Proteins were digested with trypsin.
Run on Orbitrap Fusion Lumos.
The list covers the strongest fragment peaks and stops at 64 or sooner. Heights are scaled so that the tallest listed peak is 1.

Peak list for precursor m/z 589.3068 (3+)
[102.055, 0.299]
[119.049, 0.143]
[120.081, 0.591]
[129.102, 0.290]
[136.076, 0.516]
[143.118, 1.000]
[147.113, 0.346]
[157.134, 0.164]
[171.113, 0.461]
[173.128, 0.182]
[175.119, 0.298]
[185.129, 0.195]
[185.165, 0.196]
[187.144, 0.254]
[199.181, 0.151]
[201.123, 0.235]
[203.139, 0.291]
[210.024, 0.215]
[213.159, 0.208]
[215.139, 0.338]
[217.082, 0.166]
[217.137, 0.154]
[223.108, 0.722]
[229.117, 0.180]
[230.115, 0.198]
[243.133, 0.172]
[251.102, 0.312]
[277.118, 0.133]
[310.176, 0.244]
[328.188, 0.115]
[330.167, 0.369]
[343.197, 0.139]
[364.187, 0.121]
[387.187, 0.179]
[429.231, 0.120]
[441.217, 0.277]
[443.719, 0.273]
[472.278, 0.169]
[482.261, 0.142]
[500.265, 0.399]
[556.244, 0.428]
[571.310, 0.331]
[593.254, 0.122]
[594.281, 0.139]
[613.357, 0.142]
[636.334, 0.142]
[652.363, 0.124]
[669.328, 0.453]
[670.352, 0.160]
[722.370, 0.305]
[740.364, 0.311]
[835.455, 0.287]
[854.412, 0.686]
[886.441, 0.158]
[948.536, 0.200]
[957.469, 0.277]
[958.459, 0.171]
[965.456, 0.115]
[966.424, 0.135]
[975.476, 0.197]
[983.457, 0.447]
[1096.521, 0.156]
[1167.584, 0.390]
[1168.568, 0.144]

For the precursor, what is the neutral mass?
Neutral mass: 1764.899 Da; formula: (m/z − 1.00728) × 3.

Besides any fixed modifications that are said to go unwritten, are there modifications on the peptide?
Modifications to report: none.

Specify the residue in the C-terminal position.
That is lysine (K).

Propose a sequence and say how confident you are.
AVTDIVALENALDMYK
Reliability: confident, 99%
Alternatives: -

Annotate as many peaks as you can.
147.113,y1
310.176,y2
441.217,y3
556.244,y4
669.328,y5
740.364,y6
854.412,y7
983.457,y8
1096.521,y9
1167.584,y10
171.113,b2
387.187,b4
500.265,b5
129.102,y1-H2O
966.424,y8-NH3
482.261,b5-H2O
652.363,b7-H2O
143.118,a2
472.278,a5
157.134,internal-AL-CO
173.128,internal-VT-CO
185.129,internal-AL
185.165,internal-IV-CO
201.123,internal-VT
213.159,internal-IV
215.139,internal-LE-CO
217.082,internal-TD
229.117,internal-DI
243.133,internal-LE
328.188,internal-DIV
330.167,internal-TDI
429.231,internal-VTDI
102.055,immonium E
136.076,immonium Y

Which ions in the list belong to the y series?
y1, y2, y3, y4, y5, y6, y7, y8, y9 and y10.

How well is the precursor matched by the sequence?
Compared with the calculated m/z (589.3062), the error amounts to +1.0 ppm.